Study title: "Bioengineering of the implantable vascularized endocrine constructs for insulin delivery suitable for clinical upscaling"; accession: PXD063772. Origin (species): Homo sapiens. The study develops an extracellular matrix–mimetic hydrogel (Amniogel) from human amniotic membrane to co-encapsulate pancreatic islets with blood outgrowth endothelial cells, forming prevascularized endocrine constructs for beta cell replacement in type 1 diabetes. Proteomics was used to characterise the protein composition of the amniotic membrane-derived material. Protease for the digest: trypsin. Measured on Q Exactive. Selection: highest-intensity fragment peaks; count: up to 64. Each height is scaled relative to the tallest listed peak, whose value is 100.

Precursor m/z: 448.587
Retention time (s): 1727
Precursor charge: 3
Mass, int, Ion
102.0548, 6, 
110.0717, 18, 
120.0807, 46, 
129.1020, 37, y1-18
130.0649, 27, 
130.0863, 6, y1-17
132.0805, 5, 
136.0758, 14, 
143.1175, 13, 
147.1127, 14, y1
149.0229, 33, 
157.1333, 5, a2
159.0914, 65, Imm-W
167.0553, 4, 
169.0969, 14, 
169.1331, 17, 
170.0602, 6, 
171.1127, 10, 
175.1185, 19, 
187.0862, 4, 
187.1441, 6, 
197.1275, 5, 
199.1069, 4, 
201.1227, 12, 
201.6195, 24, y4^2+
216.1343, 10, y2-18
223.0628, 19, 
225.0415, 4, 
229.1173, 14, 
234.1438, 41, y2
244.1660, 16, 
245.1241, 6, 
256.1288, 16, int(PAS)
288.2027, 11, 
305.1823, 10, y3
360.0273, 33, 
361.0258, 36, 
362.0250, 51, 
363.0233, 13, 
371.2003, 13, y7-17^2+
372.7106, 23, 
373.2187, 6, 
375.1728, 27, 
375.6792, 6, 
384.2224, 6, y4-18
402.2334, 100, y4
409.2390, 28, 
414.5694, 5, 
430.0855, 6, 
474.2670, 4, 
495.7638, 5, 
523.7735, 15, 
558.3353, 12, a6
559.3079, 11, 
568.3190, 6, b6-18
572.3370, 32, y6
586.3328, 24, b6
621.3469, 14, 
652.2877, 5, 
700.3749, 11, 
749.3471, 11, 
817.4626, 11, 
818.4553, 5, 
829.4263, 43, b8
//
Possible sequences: {"ALRGTSWGLPASK": "firm"}
Modifications: none | Monoisotopic mass: 1342.7357 Da | Explained intensity: 41% | Backbone bonds with an ion: 7 of 12 | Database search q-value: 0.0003 | Taxon: Homo sapiens | Neutral mass: 1342.739 Da | Residues whose order the peaks leave open: A1-S6